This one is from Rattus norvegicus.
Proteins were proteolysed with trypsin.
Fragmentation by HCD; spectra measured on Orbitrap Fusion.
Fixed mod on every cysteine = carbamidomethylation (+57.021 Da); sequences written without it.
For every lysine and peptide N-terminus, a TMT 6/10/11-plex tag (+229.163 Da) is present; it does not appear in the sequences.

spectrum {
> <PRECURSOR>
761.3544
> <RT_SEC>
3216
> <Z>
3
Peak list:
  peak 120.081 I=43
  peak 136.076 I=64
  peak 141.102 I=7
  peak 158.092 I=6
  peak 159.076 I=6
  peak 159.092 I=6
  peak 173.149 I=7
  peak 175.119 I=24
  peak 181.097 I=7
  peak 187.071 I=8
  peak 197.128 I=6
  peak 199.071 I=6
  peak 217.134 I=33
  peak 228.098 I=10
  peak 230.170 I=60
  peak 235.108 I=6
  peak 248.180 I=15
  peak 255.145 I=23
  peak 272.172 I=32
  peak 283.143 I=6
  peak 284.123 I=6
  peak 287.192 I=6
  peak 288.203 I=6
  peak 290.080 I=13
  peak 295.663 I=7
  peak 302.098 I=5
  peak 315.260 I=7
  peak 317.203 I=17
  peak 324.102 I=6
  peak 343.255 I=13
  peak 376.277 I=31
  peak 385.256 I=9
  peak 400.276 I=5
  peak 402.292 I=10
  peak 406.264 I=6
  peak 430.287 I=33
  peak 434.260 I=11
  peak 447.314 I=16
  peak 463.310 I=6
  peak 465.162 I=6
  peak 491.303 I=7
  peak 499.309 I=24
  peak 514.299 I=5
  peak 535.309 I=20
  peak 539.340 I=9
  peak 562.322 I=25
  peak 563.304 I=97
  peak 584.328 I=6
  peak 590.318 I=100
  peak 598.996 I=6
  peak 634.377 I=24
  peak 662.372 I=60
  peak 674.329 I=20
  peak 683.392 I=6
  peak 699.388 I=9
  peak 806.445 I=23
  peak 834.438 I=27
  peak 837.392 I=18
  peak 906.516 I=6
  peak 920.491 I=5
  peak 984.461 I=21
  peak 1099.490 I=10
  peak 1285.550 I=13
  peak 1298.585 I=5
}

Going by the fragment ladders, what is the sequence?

Precursor neutral mass is 2281.041 Da (m/z 761.3544, charge state 3+).

Take water plus a proton (19.018) as the start and read the y series from the C-terminus:
y1 175.119: +156.101 = R
y2 272.172: +97.053 = P
y3 385.256: +113.084 = L/I
y4 514.299: +129.043 = E
y5 674.329: +160.030 = C(+57.02)
y6 837.392: +163.063 = Y
y7 984.461: +147.069 = F
y8 1099.490: +115.029 = D
y? 1285.550: +186.060 = tentatively W, or A + D, or E + G, order unknown
From the final y ion to the whole peptide (MH+): 996.50 = an unassigned stretch

b ions: N-terminus first, starting mass one proton (1.007):
b1 317.203: +316.196 = S with the terminal +229.16
b2 430.287: +113.084 = L/I
b3 590.318: +160.031 = C(+57.02)
b5 834.438: +244.120 = tentatively F + P, or L/I + M, order unknown
b? 1298.585: +464.147 = an unassigned stretch

The complement of y 1285.550 lies 163.07 from b 834.438: Y

Partial sequence: SLC[gap 244.120]Y[gap 186.060]DFYCELPR. Each L may be isoleucine.

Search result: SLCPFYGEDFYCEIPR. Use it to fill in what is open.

Gap 244.120 -> PF (244.121)
Gap 186.060 -> GE (186.064)
Whole peptide: calculated 2281.039 Da, measured 2281.041.

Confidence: 0.99
Labelled peaks: {"120.081": "imm(F)", "136.076": "imm(Y)", "158.092": "y1-NH3", "159.076": "internal GE-CO", "175.119": "y1", "187.071": "internal GE", "230.170": "whole tag", "255.145": "y2-NH3", "272.172": "y2", "290.080": "internal CE", "302.098": "internal GED", "317.203": "b1", "324.102": "internal YC", "385.256": "y3", "402.292": "a2", "430.287": "b2", "465.162": "internal YGED", "514.299": "y4", "562.322": "a3", "590.318": "b3", "674.329": "y5", "806.445": "a5", "834.438": "b5", "837.392": "y6", "984.461": "y7", "1099.490": "y8", "1285.550": "y10", "1298.585": "b9"}